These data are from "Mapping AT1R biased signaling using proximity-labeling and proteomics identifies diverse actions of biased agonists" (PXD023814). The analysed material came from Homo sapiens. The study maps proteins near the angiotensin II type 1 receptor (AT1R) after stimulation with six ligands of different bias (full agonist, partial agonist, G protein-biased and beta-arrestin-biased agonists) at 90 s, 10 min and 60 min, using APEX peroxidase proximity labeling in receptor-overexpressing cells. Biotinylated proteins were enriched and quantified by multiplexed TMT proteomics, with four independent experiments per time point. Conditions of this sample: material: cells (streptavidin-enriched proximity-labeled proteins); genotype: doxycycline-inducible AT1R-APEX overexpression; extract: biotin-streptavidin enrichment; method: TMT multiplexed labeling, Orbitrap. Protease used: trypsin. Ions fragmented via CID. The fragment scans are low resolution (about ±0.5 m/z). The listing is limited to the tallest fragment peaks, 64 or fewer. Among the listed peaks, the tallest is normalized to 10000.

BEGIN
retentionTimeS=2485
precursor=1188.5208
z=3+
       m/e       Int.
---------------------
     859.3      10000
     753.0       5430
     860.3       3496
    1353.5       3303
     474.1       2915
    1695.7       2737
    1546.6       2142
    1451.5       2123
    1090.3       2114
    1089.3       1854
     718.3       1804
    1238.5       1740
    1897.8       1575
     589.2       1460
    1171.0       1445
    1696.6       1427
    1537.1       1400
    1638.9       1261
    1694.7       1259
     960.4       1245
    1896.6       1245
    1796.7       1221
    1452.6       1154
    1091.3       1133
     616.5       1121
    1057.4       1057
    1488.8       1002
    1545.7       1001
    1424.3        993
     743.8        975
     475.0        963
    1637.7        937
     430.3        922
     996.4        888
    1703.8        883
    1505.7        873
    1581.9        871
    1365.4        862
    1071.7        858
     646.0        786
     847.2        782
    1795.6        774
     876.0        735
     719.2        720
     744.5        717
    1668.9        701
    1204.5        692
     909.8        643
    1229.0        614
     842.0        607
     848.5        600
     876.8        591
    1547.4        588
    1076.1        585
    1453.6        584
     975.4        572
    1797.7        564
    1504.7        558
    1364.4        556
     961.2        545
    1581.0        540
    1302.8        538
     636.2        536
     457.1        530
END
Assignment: [TMT6plex]-RTEQDHYETDYTTGGESC[Carbamidomethyl]DELEEDWIR
ID confidence: very high, 99%
Modified residues: a TMT 6/10/11-plex tag on the N-terminus and carbamidomethylation on C18
Chemical formula: C146[13C]4H220N39[15N]O59S
Mass error: +3.8 ppm
Bonds covered: 19 of 26
Protein's organism: Homo sapiens
Stretches of unproven order: R1-E3, Y7-D10, G15-E16, I26-R27
Peak annotations:
b5(2+)	430.3
y3-17	457.1
y3	474.1
y3 iso1	475.0
y4	589.2
b3	616.5
y5	718.3
y5 iso1	719.2
b4	744.5
b10(2+)	753.0
y6	847.2
b5	859.3
b5 iso1	860.3
y7	960.4
y7 iso1	961.2
b6	996.4
b16(2+)	1057.4
y8	1089.3
y9	1204.5
b19-18(2+)	1229.0
b19(2+)	1238.5
b20(2+)	1302.8
y22(2+)	1353.5
y10	1364.4
y11	1451.5
y11 iso1	1452.6
b10	1504.7
b24-17(2+) or b24-18(2+)	1537.1
b24(2+)	1545.7
y13	1637.7
b25(2+)	1638.9
y14	1694.7
y15	1795.6
y16	1896.6
y16 iso1	1897.8